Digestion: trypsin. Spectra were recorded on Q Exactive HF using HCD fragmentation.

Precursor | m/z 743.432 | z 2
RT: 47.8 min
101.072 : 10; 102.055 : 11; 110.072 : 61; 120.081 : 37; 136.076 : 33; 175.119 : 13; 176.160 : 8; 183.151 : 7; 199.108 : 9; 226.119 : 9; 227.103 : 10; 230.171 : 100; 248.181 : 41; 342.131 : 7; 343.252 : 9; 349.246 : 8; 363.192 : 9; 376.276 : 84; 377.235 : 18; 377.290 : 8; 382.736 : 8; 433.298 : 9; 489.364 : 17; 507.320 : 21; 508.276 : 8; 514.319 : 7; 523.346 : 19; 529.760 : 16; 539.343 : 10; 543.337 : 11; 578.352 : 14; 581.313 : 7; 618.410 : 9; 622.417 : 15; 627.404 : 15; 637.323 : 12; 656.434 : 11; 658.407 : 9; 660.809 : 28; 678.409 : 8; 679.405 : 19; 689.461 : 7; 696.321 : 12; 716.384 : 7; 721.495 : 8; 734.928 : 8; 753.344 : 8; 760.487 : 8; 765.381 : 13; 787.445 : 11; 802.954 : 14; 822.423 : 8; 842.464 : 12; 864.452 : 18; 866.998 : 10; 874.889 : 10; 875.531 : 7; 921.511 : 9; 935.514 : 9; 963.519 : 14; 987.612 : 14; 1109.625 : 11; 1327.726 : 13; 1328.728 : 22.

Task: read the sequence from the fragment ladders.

Precursor (2+) at m/z 743.432: neutral mass 1484.849 Da.

We read the y series from the C-terminus, starting from water plus a proton (19.018):
y1 376.276: +357.258 = K(+229.16)
y2 523.346: +147.070 = F
y3 622.417: +99.071 = V
y(n) 1109.625: +487.208 = residues not identified by this step
From: last y ion; to: whole peptide (MH+); difference: 376.23 = F with the terminal +229.16

b ions in order from the N-terminus, measured from a proton (1.007):
b1 377.235: +376.228 = F with the terminal +229.16
b2 508.276: +131.041 = M
b3 637.323: +129.047 = E
b4 765.381: +128.058 = Q
b5 864.452: +99.071 = V
b6 963.519: +99.067 = V
From the end of the b ladder to the whole peptide (MH+, less water): 504.33 = perhaps F + K(+229.16) (order unknown)

The match is the peptide [TMT6plex]-FMEQVVFK[TMT6plex]. Its calculated mass is 1484.847 Da.

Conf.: confident, 99%
Annotated peaks: 101.072: immonium Q, 102.055: immonium E, 120.081: immonium F, 230.171: whole tag, 349.246: a1, 376.276: y1, 377.235: b1, 508.276: b2, 523.346: y2, 622.417: y3, 637.323: b3, 734.928: precursor-NH3++, 765.381: b4, 864.452: b5, 963.519: b6, 1109.625: y7